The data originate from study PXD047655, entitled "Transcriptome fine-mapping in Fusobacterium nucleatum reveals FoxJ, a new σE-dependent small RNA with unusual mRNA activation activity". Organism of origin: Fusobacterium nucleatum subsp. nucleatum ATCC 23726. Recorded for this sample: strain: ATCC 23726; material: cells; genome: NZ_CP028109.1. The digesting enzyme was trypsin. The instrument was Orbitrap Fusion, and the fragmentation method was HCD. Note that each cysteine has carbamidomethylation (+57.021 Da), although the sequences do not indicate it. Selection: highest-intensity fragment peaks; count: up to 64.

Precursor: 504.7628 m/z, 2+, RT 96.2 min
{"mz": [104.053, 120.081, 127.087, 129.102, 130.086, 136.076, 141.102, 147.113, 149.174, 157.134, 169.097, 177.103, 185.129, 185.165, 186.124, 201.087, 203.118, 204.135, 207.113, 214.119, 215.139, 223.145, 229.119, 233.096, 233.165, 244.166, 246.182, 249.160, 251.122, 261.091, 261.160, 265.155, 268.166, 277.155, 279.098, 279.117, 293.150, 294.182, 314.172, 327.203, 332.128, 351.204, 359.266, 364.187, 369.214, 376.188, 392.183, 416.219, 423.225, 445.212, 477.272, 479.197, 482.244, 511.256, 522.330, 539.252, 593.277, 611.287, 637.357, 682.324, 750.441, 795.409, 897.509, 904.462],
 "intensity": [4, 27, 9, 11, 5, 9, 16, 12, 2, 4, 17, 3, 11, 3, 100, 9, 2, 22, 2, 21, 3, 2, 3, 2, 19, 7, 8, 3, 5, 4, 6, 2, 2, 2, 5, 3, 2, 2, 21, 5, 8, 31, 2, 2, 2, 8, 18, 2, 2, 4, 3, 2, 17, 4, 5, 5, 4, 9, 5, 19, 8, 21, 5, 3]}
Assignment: NVLAEMFGK
Probability: 99%
Not ruled out: none
Intensity explained: 65%
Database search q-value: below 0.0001
Organism: Fusobacterium nucleatum
Neutral mass: 1007.511 Da
Order not shown by the fragments: N1-V2
Explained peaks: 104.053 [imm. M]; 120.081 [imm. F]; 129.102 [y1-H2O]; 130.086 [y1-NH3]; 147.113 [y1]; 157.134 [int LA-CO]; 185.129 [int LA]; 186.124 [a2]; 201.087 [int AE]; 204.135 [y2]; 214.119 [b2]; 233.096 [int EM-CO]; 251.122 [int MF-CO]; 261.091 [int EM]; 279.117 [int MF]; 314.172 [int LAE]; 327.203 [b3]; 332.128 [int AEM]; 351.204 [y3]; 445.212 [int LAEM]; 479.197 [int AEMF]; 482.244 [y4]; 593.277 [y5-H2O]; 611.287 [y5]; 682.324 [y6]; 795.409 [y7]